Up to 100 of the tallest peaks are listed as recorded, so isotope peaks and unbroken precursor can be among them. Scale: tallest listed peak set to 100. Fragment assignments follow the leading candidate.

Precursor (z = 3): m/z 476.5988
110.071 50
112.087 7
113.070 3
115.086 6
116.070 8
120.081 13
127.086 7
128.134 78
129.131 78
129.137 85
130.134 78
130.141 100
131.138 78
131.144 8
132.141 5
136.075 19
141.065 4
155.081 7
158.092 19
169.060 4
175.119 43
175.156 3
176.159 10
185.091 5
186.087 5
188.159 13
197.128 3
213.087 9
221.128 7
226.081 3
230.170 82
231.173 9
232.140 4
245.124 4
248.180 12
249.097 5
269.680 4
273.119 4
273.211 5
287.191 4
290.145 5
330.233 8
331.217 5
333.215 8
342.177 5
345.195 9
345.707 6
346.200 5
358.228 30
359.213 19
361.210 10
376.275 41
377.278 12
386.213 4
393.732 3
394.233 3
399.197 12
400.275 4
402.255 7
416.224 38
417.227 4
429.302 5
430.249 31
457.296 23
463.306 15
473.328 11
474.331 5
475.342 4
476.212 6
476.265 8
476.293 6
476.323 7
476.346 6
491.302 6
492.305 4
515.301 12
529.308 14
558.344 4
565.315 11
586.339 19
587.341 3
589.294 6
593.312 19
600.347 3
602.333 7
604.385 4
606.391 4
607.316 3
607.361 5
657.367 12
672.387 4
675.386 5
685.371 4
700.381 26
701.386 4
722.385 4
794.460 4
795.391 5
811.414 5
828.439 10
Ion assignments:
- imm. R-NH3, 112.087
- reporter ion, 128.134
- reporter ion, 129.131
- reporter ion, 129.137
- reporter ion, 130.134
- reporter ion, 130.141
- reporter ion, 131.138
- reporter ion, 131.144
- reporter ion M+1, 132.141
- y1-NH3+, 158.092
- y1+, 175.119
- intact tag, 230.170
- intact tag M+1, 231.173
- y2-NH3+, 245.124
- a1+, 330.233
- y3-NH3+, 342.177
- b1+, 358.228
- y4-NH3+, 399.197
- y4+, 416.224
- y4+ M+1, 417.227
- a2+, 429.302
- b2+, 457.296
- y5+, 529.308
- a3+, 558.344
- b3+, 586.339
- b3+ M+1, 587.341
- y6+, 600.347
- y7+, 657.367
- a4+, 672.387
- b4+, 700.381
- b4+ M+1, 701.386
- b6-NH3+, 811.414
- b6+, 828.439
Match: [TMT6plex]-QVENAGAIGPSR (confidence 99%)
Modifications: a TMT 6/10/11-plex tag on the N-terminus
Molecular formula: C57[13C]4H103N18[15N]O20
Calculated monoisotopic mass: 1426.7731 Da
Error: +1.0 ppm
Explained intensity: 62%
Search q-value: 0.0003
Protein: Septin-9 (SEPTIN9, Q9UHD8)
Protein positions: 118-129
Order taken from the database: G9-S11

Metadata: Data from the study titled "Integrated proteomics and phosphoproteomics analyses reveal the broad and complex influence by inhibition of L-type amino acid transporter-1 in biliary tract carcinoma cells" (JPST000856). Species: Homo sapiens. Sample conditions: strain: KKU-213; material: biliary tract cancer cells; extract: whole proteome. The digesting enzyme was trypsin. The peptides were measured on Q Exactive.